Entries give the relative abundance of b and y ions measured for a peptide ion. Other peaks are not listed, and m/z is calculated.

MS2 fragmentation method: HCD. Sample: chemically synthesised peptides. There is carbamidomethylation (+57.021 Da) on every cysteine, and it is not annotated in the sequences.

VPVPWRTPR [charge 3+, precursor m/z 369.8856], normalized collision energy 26
197.128	70	b2+
406.730	709	y6++
456.264	190	y7++
504.791	999	y8++
812.453	40	y6+

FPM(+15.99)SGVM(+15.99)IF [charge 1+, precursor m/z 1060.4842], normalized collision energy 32
166.086	97	y1+
245.128	440	b2+
279.170	107	y2+
392.164	376	b3+
426.206	333	y3+
479.196	333	b4+
525.274	140	y4+
536.217	505	b5+
582.296	32	y5+
635.286	999	b6+
669.328	97	y6+
782.321	494	b7+
816.363	64	y7+
895.405	215	b8+
913.416	279	y8+

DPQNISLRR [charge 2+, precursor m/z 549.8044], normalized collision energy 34
175.119	50	y1+
443.764	20	y7++
492.291	999	y8++
568.273	20	b5+

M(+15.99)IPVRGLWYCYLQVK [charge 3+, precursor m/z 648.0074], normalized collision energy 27
147.113	20	y1+
246.181	30	y2+
261.127	100	b2+
374.240	20	y3+
487.244	20	y7++
487.324	20	y4+
650.387	40	y5+
783.455	40	b7+
810.418	70	y6+
841.448	999	y13++
897.990	20	y14++
969.534	30	b8+
973.481	40	y7+